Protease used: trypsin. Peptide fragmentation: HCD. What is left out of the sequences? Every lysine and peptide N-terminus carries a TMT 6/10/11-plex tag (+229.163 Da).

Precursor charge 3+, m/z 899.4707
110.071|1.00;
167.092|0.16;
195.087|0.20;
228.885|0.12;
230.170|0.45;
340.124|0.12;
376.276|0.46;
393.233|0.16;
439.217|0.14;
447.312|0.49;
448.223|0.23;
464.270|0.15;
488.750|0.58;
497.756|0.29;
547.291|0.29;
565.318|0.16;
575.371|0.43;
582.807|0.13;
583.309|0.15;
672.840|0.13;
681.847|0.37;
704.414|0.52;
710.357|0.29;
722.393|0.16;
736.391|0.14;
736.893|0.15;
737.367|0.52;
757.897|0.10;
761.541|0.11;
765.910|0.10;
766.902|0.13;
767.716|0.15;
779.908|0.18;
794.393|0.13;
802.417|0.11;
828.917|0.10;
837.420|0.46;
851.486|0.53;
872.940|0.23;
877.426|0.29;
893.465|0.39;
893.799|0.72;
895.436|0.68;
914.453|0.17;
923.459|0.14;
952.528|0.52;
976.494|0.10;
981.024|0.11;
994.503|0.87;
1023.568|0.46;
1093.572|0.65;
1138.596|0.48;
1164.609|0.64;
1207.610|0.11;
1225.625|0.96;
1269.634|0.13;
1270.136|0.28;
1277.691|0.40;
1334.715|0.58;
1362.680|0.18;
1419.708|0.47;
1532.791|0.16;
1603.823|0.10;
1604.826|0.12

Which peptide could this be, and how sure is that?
{"YATGDGTVVALGHSDATFEQAK": "99%"}

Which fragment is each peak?
m/z 110.071: imm. H
m/z 1225.625: y9
m/z 994.503: b8
m/z 893.799: precursor-NH3³⁺
m/z 895.436: b7
m/z 1093.572: b9
m/z 1164.609: b10
m/z 1334.715: b12
m/z 851.486: y5
m/z 704.414: y4
m/z 952.528: y6
m/z 737.367: b5
m/z 447.312: y2
m/z 1138.596: y8
m/z 1419.708: y11
m/z 837.420: b15²⁺
m/z 1023.568: y7
m/z 376.276: y1
m/z 230.170: tag ion
m/z 575.371: y3
m/z 1277.691: b11
m/z 893.465: precursor-H2O³⁺
m/z 681.847: y10²⁺
m/z 877.426: b7-H2O
m/z 710.357: y11²⁺
m/z 872.940: b16²⁺
m/z 195.087: int. GH
m/z 1362.680: y10
m/z 779.908: b14²⁺
m/z 914.453: b17-H2O²⁺
m/z 393.233: b1
m/z 565.318: b3
m/z 167.092: int. GH-CO
m/z 1532.791: y12
m/z 736.893: b13²⁺ 13C
m/z 464.270: b2
m/z 736.391: b13²⁺
m/z 923.459: b17²⁺
m/z 766.902: y12²⁺
m/z 794.393: b6
m/z 672.840: y10-H2O²⁺
m/z 1604.826: y13 13C
m/z 340.124: int. HSD
m/z 1207.610: y9-H2O
m/z 802.417: y13²⁺
m/z 757.897: y12-H2O²⁺
m/z 976.494: b8-H2O
m/z 1603.823: y13

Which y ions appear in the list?
y1, y2, y3, y4, y5, y6, y7, y8, y9, y10, y11, y12 and y13.